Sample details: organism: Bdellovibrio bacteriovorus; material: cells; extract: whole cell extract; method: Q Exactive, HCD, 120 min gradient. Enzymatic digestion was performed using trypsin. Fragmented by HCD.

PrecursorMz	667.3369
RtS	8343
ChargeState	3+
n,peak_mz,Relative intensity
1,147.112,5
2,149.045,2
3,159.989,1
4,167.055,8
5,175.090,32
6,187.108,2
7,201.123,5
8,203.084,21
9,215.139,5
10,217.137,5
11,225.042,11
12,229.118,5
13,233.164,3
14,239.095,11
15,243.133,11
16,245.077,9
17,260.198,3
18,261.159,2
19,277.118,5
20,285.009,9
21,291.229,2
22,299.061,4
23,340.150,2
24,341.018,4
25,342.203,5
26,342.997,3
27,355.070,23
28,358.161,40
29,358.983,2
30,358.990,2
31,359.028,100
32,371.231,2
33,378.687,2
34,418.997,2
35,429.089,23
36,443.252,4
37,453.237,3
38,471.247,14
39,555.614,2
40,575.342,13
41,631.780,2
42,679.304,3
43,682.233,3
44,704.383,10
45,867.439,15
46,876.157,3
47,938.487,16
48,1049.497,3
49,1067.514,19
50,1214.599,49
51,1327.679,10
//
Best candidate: AMIEDLIFEAYEK[Carboxymethyl]ELK (confidence 75%)
Neutral mass: 1998.989 Da
Peak identities: 1214.599 (y9), 358.161 (internal IED), 175.090 (a2), 203.084 (b2), 1067.514 (y8), 938.487 (y7), 867.439 (y6), 471.247 (internal IEDL), 575.342 (y4), 1327.679 (y10), 704.383 (y5), 147.112 (y1), 342.203 (internal DLI), 260.198 (y2), 1049.497 (y8-H2O), 371.231 (y3-H2O), 340.150 (internal IED-H2O)